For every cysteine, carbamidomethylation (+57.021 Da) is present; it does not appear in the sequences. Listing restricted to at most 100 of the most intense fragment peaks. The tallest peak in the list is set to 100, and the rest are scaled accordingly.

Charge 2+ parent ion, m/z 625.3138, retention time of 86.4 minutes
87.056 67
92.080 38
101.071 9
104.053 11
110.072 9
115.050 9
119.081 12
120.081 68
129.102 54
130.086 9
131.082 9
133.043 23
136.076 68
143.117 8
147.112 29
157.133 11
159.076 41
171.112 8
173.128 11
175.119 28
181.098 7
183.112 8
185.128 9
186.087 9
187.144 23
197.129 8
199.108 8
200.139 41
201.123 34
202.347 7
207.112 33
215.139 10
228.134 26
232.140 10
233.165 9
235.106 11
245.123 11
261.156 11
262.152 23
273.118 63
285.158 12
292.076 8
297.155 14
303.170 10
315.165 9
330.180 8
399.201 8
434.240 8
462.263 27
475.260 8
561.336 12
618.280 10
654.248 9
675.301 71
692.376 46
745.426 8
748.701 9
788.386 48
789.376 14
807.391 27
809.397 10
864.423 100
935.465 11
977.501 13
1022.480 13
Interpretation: TGNLGDMVTVSR, 0.99
Modified residues: none
Formula: C50H88N16O19S
Theoretical neutral mass: 1248.6132 Da
Fragment assignments:
y1 +R: 175.119
y2 +S: 262.152
y4 +TV: 462.263
y5 +V: 561.336
y6 +M: 692.376
y7 +D: 807.391
y8 +G: 864.423
y9 +L: 977.501
b2 +TG: 159.076
b3 +N: 273.118
a2: 131.082
a3: 245.123
Imm-N: 87.056
Imm-M: 104.053

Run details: Conditions of this sample: organism: marine phytoplankton community (marine metagenome); material: seawater particulate biomass on GFF filter; setting: coastal Antarctic surface ocean, shipboard incubation; treatment: iron. The proteins were cleaved with trypsin. The experiment used Orbitrap Fusion as its mass spectrometer.